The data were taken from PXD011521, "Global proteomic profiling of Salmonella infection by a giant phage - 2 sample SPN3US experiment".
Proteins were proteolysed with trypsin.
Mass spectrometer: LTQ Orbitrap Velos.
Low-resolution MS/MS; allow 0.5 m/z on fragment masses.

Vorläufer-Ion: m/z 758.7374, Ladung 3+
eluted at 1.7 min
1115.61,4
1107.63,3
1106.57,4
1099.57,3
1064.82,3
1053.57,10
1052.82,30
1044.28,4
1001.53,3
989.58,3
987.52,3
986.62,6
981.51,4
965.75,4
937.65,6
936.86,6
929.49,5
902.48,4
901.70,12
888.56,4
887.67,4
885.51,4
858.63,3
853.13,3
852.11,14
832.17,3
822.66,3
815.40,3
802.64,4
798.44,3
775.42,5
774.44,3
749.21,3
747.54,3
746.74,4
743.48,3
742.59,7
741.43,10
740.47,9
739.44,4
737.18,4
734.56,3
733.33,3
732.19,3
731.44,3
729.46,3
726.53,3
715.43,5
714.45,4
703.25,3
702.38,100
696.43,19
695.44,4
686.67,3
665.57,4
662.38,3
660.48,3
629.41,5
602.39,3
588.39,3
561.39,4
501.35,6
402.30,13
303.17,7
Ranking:
1. AVPAQAAYLTLWTMQQVVQR: about even, 50%
2. AVPAQAAYLTIWTMQQVVQR: about even, 50%
Mass alone cannot separate the I and L versions.
Peak annotations, assuming the first: 303.17: y2, 402.30: y3, 501.35: y4, 629.41: y5, 695.44: y11++, 739.44: y6-H2O, 740.47: y6-NH3, 885.51: b9, 986.62: b10, 987.52: b10 isotope, 989.58: y8, 1052.82: y18++, 1099.57: b11